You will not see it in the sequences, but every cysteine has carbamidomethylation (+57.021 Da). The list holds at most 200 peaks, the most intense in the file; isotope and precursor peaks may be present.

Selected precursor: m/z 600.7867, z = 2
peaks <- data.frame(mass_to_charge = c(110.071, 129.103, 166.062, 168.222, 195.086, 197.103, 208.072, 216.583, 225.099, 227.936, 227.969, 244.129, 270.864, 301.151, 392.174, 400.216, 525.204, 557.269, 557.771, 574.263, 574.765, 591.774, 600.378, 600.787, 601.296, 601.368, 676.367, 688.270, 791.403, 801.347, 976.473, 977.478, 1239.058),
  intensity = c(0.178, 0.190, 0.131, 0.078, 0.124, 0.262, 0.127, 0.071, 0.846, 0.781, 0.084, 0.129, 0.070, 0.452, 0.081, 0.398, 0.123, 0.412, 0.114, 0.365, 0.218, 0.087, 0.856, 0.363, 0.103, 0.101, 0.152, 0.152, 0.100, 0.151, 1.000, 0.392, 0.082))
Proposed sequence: SHGQDYLVGN(-nh3)K
Estimated probability: 75%
Measured neutral mass: 1199.559 Da
Peak assignments:
* 976.473 = y(9)
* 225.099 = b(2)
* 301.151 = y(3)
* 557.269 = y(10)++
* 400.216 = y(4)
* 977.478 = y(9) isotope
* 600.787 = precursor++
* 197.103 = a(2)
* 129.103 = y(1)-H2O
* 110.071 = imm H
* 676.367 = y(6)
* 688.270 = b(6)
* 801.347 = b(7)
* 244.129 = y(2)
* 195.086 = internal HG
* 525.204 = b(5)
* 557.771 = y(10)++ isotope
* 791.403 = y(7)
* 591.774 = precursor-H2O++

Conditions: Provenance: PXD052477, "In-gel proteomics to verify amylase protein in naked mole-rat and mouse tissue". The study covers Mus musculus and Heterocephalus glaber. Recorded for this sample: extract: in-gel tryptic digest. Digestion protease: trypsin. The spectra come from Orbitrap Exploris 480, and fragmentation was by HCD.